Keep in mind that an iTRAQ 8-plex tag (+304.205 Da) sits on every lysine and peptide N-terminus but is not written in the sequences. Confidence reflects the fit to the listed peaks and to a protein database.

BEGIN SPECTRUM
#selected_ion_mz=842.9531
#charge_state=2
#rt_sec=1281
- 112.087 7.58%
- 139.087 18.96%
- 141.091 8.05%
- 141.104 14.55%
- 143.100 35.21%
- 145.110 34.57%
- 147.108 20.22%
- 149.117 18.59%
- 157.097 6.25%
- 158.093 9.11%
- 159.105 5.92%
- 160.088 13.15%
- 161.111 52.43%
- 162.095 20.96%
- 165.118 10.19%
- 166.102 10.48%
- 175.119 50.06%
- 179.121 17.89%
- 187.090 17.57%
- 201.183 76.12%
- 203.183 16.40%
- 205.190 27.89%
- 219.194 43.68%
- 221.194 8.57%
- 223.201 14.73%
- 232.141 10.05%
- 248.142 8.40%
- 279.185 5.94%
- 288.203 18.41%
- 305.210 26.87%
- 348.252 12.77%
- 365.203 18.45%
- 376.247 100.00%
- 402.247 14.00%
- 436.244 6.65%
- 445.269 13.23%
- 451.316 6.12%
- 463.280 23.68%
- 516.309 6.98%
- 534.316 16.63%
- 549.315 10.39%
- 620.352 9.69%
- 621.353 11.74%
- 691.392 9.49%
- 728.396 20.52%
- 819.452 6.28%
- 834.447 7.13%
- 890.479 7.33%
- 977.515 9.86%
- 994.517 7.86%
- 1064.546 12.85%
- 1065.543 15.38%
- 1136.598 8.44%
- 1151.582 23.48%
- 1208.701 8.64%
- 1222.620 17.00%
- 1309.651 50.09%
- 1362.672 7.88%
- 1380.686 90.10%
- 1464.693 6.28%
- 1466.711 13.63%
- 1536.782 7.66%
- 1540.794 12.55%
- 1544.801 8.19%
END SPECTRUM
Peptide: ASASSSAQAAFGLGR
P(correct): 99%
Modifications: only the fixed ones
Formula: C64[13C]7H117N22[15N]O24
Theoretical neutral mass: 1683.8847 Da
Precursor error: +4.1 ppm
Share of listed intensity explained: 38%
Cleavages seen: 13 of 14
Protein: Myelin basic protein (A0A3Q1EK22)
Protein's organism: Acanthochromis polyacanthus
Stretches of unproven order: G12-L13
Annotation: 112.087 (imm R-NH3), 158.093 (y1-NH3), 175.119 (y1), 232.141 (y2), 348.252 (a1), 376.247 (b1), 402.247 (y4), 445.269 (b2-H2O), 463.280 (b2), 516.309 (b3-H2O), 534.316 (b3), 549.315 (y5), 620.352 (y6), 621.353 (b4), 691.392 (y7), 819.452 (y8), 834.447 (precursor-NH3 2+), 890.479 (y9), 977.515 (y10), 994.517 (b8), 1064.546 (y11), 1065.543 (b9), 1136.598 (b10), 1151.582 (y12), 1222.620 (y13), 1309.651 (y14)

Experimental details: Material from Acanthochromis polyacanthus was analysed. Conditions of this sample: material: whole brain; time: juvenile, 5 weeks old; extract: protein, tryptic peptides, SCX fractionated; mixed channels: control and elevated CO2 (short-term, long-term, inter-generational) for sensitive and tolerant parental phenotypes. Digestion enzyme: trypsin. The instrument was Q Exactive HF.